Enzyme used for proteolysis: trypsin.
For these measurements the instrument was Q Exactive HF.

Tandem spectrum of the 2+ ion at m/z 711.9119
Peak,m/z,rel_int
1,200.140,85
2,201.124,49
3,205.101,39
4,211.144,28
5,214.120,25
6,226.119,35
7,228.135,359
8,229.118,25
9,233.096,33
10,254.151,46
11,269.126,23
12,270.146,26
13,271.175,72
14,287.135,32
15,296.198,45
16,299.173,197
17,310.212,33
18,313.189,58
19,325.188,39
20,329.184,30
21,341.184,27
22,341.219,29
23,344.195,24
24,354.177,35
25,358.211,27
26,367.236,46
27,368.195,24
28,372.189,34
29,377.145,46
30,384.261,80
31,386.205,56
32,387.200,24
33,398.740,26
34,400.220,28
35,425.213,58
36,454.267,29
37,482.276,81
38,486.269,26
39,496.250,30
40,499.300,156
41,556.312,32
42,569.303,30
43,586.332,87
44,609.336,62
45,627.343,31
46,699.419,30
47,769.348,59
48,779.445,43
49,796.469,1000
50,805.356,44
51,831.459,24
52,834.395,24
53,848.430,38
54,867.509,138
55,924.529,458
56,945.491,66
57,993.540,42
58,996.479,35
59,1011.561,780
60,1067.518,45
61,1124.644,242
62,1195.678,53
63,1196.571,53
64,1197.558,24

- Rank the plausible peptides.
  {"GVAALSGAPLSPGAVR": 0.99}

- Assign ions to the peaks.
  200.140 -> a3, 201.124 -> int. LS, 211.144 -> int. PL, 226.119 -> int. GAP, 228.135 -> b3, 271.175 -> a4, 299.173 -> b4, 325.188 -> int. PGAV, 329.184 -> int. ALSG, 398.740 -> y8(2+), 482.276 -> y5-NH3, 499.300 -> y5, 556.312 -> b7, 569.303 -> y6-NH3, 586.332 -> y6, 609.336 -> b8-H2O, 627.343 -> b8, 699.419 -> y7, 779.445 -> y8-NH3, 796.469 -> y8, 867.509 -> y9, 924.529 -> b11, 993.540 -> y11-H2O, 1011.561 -> y11, 1124.644 -> y12, 1195.678 -> y13

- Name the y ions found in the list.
  y5, y6, y7, y8, y9, y11, y12 and y13.

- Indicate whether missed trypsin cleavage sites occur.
  No, none.

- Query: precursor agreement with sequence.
  m/z (calc) = 711.9068; error = +7.2 ppm.

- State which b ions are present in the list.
  b3, b4, b7, b8 and b11.